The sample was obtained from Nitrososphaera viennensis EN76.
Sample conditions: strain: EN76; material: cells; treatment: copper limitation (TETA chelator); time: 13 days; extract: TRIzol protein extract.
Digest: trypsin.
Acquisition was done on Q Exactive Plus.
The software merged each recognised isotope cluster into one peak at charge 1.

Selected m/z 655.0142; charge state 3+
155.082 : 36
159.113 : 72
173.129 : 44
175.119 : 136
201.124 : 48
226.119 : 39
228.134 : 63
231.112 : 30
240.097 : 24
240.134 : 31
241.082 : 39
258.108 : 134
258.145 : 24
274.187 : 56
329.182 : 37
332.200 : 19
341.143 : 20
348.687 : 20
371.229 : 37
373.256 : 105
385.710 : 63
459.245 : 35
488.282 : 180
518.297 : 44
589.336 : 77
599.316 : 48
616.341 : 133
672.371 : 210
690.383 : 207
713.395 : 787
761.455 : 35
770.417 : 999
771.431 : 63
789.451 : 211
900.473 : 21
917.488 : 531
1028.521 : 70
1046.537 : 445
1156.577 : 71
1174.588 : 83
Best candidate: KELFATVQEFGPQDVVR, probability 99%
Formula: C89H139N23O27
Monoisotopic mass: 1962.0211 Da
Precursor error: -0.2 ppm
Intensity explained: 86%
Cleavages seen: 14 of 16
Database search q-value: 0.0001
Observed mass: 1962.021 Da
Stretches of unproven order: K1-E2, Q8-E9
Peak annotations:
y1 +R: 175.119
y2 +V: 274.187
y3 +V: 373.256
y4 +D: 488.282
y5 +Q: 616.341
y6 +P: 713.395
y7 +G: 770.417
y7++: 385.710
y8 +F: 917.488
y8++: 459.245
y10 +QE: 1174.588
b2 +KE: 258.145
b3 +L: 371.229
b4 +F: 518.297
b5 +A: 589.336
b6 +T: 690.383
b7 +V: 789.451
y5-NH3: 599.316
y6-NH3++: 348.687
y10-H2O: 1156.577
b2-H2O: 240.134
b6-H2O: 672.371
a7: 761.455
int. GP: 155.082
int. TV-CO: 173.129
int. TV: 201.124
int. PQ: 226.119
int. VQ: 228.134
int. QE-H2O: 240.097
int. QE: 258.108
int. TVQ: 329.182
int. LFA: 332.200
int. PQD: 341.143